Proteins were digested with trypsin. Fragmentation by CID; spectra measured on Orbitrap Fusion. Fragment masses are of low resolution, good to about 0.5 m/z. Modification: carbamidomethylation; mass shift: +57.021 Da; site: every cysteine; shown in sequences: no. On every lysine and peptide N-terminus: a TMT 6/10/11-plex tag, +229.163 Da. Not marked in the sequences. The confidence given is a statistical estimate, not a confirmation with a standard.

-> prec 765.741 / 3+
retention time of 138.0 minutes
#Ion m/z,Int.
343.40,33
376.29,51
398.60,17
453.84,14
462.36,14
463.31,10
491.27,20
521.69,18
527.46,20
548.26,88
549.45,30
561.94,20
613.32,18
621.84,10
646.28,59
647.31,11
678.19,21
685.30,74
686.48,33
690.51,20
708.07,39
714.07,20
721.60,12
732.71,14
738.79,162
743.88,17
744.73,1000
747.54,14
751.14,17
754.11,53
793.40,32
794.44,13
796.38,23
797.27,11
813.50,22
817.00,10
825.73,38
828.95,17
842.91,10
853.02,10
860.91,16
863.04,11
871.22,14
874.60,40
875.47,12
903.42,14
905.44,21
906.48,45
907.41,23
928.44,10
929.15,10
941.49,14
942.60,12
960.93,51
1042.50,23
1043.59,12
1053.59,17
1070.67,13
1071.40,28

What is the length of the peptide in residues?
Its length is 16 residues.

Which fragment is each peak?
548.26 -> y3; 685.30 -> y4; 646.28 -> b4; 376.29 -> y1; 960.93 -> b15++; 906.48 -> b6; 686.48 -> y4 iso1; 343.40 -> y4++; 793.40 -> b5; 549.45 -> y3 iso1; 1042.50 -> y7; 796.38 -> y5-NH3; 907.41 -> b6 iso1; 813.50 -> y5; 794.44 -> b5 iso1; 1043.59 -> y7 iso1; 647.31 -> b4 iso1; 797.27 -> y5-NH3 iso1

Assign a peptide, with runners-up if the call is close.
SLTDFLM(ox)SLTQQHGDK (prob. 99%)